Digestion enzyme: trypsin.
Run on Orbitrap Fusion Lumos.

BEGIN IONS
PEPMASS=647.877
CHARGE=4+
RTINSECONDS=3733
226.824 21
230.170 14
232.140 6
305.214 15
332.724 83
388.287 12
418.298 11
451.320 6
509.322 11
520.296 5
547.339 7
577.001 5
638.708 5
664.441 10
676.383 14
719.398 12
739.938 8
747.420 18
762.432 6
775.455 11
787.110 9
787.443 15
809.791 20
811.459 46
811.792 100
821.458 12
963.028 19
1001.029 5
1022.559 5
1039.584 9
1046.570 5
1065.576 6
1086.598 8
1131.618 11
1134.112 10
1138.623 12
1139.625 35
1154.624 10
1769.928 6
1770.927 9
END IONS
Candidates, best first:
1. [+304.2071]-IEEALGEK[+304.2071]APYN[+0.9840]GRK[+304.2071] [0.99]
Mods: a TMTpro tag on the N-terminus, a TMTpro tag on K8, deamidation on N12 and a TMTpro tag on K15
Chemical formula: C97[13C]21H193N23[15N]6O34
Bonds covered: 10 of 14
Assignments: 305.214 -> tag ion, 332.724 -> y3 2+, 418.298 -> b1, 451.320 -> y1, 520.296 -> y6 2+, 547.339 -> b2, 577.001 -> y10 3+, 664.441 -> y3, 676.383 -> b3, 739.938 -> b8 2+, 747.420 -> b4, 775.455 -> b9 2+, 963.028 -> b12 2+, 1022.559 -> y6-NH3, 1039.584 -> y6, 1046.570 -> b7